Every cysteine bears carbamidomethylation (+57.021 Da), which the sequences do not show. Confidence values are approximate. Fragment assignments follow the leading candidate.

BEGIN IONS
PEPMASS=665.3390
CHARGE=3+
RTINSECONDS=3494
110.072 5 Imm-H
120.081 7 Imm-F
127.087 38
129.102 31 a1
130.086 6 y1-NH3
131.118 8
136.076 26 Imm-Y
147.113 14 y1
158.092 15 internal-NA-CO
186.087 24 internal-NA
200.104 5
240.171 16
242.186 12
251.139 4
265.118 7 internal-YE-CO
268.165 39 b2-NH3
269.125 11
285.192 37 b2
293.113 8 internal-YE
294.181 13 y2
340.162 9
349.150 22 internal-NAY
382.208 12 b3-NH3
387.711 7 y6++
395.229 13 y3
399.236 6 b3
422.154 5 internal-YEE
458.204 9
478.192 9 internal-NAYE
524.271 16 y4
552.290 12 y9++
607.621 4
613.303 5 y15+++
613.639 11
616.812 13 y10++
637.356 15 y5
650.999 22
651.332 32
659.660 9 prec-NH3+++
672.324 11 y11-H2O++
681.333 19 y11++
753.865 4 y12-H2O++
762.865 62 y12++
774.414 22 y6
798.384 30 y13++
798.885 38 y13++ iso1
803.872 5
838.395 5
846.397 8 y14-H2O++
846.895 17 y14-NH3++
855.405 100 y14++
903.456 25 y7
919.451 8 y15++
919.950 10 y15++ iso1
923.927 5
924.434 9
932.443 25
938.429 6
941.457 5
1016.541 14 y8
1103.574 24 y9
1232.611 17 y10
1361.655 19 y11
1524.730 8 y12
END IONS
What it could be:
#1 [+43.0058]-LKNAYEESLEHLETFK (confidence 98%)
Elemental formula: C89H136N22O30; Monoisotopic mass: 1992.9793 Da; Matched intensity: 77%; Measured neutral mass: 1992.995 Da; Residues whose order the peaks leave open: none

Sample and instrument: The sample derives from Homo sapiens. Sample details: clinical group: histologically normal; time: adult; material: heart; extract: basic reversed-phase peptide fractionation; method: basic reversed-phase fractionation, LTQ Orbitrap Velos; fraction: 03. For digestion, trypsin was used. Ions fragmented via HCD.